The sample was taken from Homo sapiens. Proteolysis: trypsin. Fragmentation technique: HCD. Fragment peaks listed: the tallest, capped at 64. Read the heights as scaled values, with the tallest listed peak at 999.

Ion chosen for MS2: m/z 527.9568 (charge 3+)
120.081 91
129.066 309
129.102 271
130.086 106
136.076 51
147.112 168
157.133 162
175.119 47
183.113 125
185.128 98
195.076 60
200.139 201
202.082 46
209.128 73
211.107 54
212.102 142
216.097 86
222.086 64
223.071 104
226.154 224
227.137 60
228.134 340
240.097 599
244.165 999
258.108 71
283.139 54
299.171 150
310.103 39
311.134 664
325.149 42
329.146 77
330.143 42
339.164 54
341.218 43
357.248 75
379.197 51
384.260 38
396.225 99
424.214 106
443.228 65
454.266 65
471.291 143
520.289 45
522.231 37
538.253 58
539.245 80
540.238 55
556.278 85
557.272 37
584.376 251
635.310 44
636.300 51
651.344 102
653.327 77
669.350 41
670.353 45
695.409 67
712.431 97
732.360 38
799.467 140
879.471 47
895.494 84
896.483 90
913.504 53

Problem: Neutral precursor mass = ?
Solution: 1580.849 Da, the result of (m/z minus 1.00728) times 3.

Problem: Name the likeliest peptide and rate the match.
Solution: EQALNLNSQLNIPK
How sure: confident

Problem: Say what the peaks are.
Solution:
244.165	y2
311.134	b3-H2O
240.097	b2-H2O
228.134	internal LN
129.102	y1-H2O
584.376	y5
226.154	y2-H2O
200.139	internal LN-CO
147.112	y1
157.133	internal AL-CO
299.171	internal ALN
471.291	y4
799.467	y7
130.086	y1-NH3
424.214	b4-H2O
651.344	b6-H2O
185.128	internal AL
712.431	y6
896.483	y8-NH3
216.097	internal SQ
556.278	b5
895.494	y8-H2O
539.245	b5-NH3
329.146	b3
357.248	y3
258.108	b2
695.409	y6-NH3
454.266	y4-NH3
227.137	y2-NH3
538.253	b5-H2O
913.504	y8
202.082	internal NS
341.218	internal LNL
669.350	b6

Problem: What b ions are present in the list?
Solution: b2, b3, b5 and b6.